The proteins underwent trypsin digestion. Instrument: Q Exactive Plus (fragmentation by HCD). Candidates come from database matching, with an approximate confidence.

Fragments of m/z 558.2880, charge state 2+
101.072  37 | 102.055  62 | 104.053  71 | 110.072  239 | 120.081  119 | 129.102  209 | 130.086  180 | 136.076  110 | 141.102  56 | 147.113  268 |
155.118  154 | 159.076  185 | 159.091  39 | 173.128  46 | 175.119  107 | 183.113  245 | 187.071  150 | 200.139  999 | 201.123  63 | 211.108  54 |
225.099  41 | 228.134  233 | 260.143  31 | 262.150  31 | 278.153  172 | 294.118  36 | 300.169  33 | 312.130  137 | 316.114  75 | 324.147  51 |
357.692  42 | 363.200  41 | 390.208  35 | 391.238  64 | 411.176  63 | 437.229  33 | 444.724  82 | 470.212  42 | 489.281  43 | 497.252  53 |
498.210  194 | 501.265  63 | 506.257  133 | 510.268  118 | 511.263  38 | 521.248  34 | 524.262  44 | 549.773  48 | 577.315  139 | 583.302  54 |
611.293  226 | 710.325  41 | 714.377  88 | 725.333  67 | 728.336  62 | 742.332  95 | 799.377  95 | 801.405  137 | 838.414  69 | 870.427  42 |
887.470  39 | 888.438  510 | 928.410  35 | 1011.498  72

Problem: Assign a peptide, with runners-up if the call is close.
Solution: NLSSHWLMK
Conf.: 99%
Other candidates: n/a

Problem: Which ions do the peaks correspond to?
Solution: 104.05 is imm(M), 110.07 is imm(H), 129.10 is y1-H2O, 130.09 is y1-NH3, 147.11 is y1, 159.09 is imm(W), 173.13 is LS-CO internal, 183.11 is LS-H2O internal, 200.14 is a2, 201.12 is LS internal, 211.11 is b2-NH3, 225.10 is SH internal, 228.13 is b2, 260.14 is y2-H2O, 278.15 is y2, 294.12 is SSH-H2O internal, 300.17 is WL internal, 312.13 is SSH internal, 324.15 is HW internal, 357.69 is y5++, 391.24 is y3, 411.18 is SHW internal, 437.23 is HWL internal, 444.72 is y7++, 498.21 is SSHW internal, 501.27 is y8++, 521.25 is b5-H2O, 524.26 is SHWL internal, 549.77 is parent-NH3++, 577.32 is y4, 714.38 is y5, 725.33 is b6, 801.41 is y6, 838.41 is b7, 870.43 is y7-H2O, 888.44 is y7

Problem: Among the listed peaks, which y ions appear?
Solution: y1, y2, y3, y4, y5, y6, y7 and y8.

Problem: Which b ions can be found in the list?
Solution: b2, b6 and b7.

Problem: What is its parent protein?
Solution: Thymocyte nuclear protein 1 (THYN1, Q9P016), residues 52 to 60.